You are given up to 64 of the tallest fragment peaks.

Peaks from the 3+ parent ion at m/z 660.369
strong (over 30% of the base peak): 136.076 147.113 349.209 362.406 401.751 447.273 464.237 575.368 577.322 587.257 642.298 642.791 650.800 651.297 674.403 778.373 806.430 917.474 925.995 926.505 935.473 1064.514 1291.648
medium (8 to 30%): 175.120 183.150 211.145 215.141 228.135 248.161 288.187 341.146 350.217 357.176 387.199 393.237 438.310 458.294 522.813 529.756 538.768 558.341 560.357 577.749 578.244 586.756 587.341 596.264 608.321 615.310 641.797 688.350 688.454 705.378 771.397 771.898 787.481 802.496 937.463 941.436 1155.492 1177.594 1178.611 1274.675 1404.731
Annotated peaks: 401.751 [b7^2] | 575.368 [b5] | 1064.514 [y9] | 935.473 [y8] | 806.430 [y7] | 1291.648 [y11] | 926.505 [y16^2 iso1] | 577.322 [y5] | 464.237 [y4] | 349.209 [y3] | 147.113 [y1] | 447.273 [int PLVH] | 674.403 [int PLVHIN] | 925.995 [y16^2] | 560.357 [int PLVHI] | 1177.594 [y10] | 393.237 [b7-NH3^2] | 438.310 [b4] | 211.145 [b4-NH3^2] | 705.378 [y6] | 688.350 [y6-NH3] | 248.161 [y2] | 802.496 [b7] | 688.454 [b6] | 1404.731 [y12] | 458.294 [b8^2] | 587.341 [b10^2] | 771.898 [y13^2 iso1] | 771.397 [y13^2] | 558.341 [b5-NH3] | 228.135 [int IN] | 357.176 [int NLE] | 288.187 [b5^2] | 522.813 [b9^2]
Best candidate: KPLVHINLEETQLDTTK [confident, 99%]
Modifications: none | Molecular formula: C87H147N23O29 | Calculated monoisotopic mass: 1978.0735 Da | Matched intensity: 56% | Backbone bonds with an ion: 14 of 16 | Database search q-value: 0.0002

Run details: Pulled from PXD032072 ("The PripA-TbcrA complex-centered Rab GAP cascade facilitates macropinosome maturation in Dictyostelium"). The material is from Dictyostelium discoideum. For digestion, trypsin was used. MS/MS on Q Exactive, fragmentation by HCD.